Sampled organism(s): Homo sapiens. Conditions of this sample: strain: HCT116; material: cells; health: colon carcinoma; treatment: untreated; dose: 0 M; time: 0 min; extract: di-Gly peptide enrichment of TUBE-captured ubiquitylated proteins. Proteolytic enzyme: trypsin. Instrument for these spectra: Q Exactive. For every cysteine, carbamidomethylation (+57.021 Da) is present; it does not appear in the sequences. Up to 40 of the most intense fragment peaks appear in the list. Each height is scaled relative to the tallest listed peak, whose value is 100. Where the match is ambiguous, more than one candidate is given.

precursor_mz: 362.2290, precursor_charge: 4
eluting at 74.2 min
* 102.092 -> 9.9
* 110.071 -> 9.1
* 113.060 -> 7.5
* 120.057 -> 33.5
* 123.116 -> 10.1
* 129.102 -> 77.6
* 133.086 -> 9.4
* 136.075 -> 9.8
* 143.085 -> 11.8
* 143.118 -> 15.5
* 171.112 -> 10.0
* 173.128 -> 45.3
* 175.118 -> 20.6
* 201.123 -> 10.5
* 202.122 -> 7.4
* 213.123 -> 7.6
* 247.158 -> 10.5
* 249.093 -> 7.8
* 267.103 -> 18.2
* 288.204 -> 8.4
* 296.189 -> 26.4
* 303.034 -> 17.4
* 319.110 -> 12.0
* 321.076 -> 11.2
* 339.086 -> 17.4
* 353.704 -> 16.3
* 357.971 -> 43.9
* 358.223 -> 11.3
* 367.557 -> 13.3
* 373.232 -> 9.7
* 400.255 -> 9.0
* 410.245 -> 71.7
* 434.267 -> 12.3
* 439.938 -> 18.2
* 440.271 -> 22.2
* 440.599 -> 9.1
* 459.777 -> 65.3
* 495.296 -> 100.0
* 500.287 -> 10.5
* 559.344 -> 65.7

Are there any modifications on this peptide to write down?
No, nothing to report.

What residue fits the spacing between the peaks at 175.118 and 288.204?
The residue matching the gap of 113.086 is leucine or isoleucine (L/I), residue mass 113.084.

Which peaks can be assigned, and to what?
mz,ion
175.118,y(1) +R
288.204,y(2) +L
296.189,y(4)(2+) +RF
353.704,y(5)(2+) +D
410.245,y(6)(2+) +I
459.777,y(7)(2+) +V
495.296,y(8)(2+) +A
559.344,y(9)(2+) +K
373.232,y(9)(3+)
439.938,y(11)(3+) +TV
213.123,b(2)-NH3
357.971,p-NH3(4+)
143.118,int. AV-CO
171.112,int. AV
173.128,int. TV-CO
201.123,int. TV
400.255,int. TVKA
358.223,p-NH3(4+) iso1
440.271,y(11)(3+) iso1

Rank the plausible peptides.
1. KTVKAVIDRFLR (very high)